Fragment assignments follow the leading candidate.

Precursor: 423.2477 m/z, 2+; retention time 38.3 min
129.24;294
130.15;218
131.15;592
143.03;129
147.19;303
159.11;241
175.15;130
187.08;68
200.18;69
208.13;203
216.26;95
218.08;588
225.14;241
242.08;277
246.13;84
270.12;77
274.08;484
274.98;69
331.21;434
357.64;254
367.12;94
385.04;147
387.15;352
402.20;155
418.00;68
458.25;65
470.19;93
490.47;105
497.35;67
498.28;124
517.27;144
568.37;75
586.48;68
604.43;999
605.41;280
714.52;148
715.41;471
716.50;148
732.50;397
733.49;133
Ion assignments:
mz,ion
147.19,y1
218.08,y2
331.21,y3
517.27,y4
604.43,y5
732.50,y6
242.08,b2
200.18,y2-H2O
225.14,b2-NH3
497.35,b4-H2O
498.28,b4-NH3
159.11,imm(W)
605.41,y5 isotope
733.49,y6 isotope
Possible identities:
  IQSWLAK: 0.99
Molecular formula: C40H64N10O10
Theoretical neutral mass: 844.4807 Da
Mass error: +0.2 ppm
Explained intensity: 48%
Bond coverage: 6 of 6
From protein: Small ribosomal subunit protein bS16 (rpsP, A9W0G1)
Measured neutral mass: 844.481 Da
Stretches of unproven order: none

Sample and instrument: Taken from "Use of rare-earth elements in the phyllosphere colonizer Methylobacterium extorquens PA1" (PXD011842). Species: Methylorubrum extorquens PA1. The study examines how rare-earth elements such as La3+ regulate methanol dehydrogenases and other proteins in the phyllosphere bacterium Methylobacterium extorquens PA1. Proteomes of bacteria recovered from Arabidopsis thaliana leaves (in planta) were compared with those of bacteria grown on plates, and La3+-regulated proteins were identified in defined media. Sample conditions: strain: PA1; material: bacterial cells. The enzyme used for digestion was trypsin. Spectra were recorded on Orbitrap Fusion using HCD fragmentation. Fragments were measured at unit resolution, so match them within 0.5 m/z.